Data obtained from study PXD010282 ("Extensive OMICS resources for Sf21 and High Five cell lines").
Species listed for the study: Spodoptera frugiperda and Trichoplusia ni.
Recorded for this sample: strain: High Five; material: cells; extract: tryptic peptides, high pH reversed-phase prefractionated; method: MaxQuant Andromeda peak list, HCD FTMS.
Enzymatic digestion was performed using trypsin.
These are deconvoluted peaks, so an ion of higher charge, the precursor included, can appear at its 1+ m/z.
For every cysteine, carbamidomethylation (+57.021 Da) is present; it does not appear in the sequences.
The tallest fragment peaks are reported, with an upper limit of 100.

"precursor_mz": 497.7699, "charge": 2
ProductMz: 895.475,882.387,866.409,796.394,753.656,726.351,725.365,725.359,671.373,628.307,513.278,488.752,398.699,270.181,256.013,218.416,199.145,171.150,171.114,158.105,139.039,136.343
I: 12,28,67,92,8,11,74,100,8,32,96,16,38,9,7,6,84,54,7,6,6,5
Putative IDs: {"VVAPN[Deamidated]GPSPR": "high"}
Mods: deamidation on N5
Formula: C43H71N13O14
Precursor mass error: +0.9 ppm
Intensity explained: 67%
Backbone bonds with an ion: 4 of 9
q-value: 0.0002
Protein: Kelch domain-containing protein 4 (LOC113492962, A0A7E5VE23)
Position in protein: 173-182
Protein's organism: Trichoplusia ni
Observed mass: 993.525 Da
Residues the ladder does not order: G6-R10
Peak labels: 513.278 y5+, 628.307 y6+, 725.359 y7+, 796.394 y8+, 398.699 y8++, 199.145 b2+, 270.181 b3+, 171.150 a2+, 171.114 int. VA